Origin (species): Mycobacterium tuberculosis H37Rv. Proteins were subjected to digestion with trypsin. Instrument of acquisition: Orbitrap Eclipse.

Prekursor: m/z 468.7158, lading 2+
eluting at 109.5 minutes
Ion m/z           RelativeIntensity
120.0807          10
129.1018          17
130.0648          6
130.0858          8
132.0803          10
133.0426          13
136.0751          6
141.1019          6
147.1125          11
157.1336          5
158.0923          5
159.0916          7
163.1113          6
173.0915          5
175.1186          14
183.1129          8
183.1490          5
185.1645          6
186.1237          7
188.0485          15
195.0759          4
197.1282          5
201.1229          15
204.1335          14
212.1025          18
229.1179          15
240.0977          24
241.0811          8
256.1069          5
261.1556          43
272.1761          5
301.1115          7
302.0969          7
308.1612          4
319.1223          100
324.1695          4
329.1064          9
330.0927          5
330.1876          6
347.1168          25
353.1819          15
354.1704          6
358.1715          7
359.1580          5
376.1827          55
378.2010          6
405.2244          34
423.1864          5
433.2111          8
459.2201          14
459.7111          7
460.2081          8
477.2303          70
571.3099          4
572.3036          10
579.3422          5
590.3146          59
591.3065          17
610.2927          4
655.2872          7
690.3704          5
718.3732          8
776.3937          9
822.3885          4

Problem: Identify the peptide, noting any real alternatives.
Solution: C(+57.02)WITN(+0.98)GGK
ID confidence: 0.99

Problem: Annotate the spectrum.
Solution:
ion	m/z
y1	147.1125
y2	204.1335
y3	261.1556
y4	376.1827
y5	477.2303
y6	590.3146
y7	776.3937
b2	347.1168
y1-H2O	129.1018
y1-NH3	130.0858
y2-H2O	186.1237
y4-H2O	358.1715
y4-NH3	359.1580
y5-H2O	459.2201
y6-H2O	572.3036
b2-H2O	329.1064
a1	133.0426
a2	319.1223
p-H2O^2	459.7111
imm(W)	159.0916

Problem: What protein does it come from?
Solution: Probable acyl-CoA dehydrogenase FadE25 (fadE25, P9WQG1), residues 164 to 171.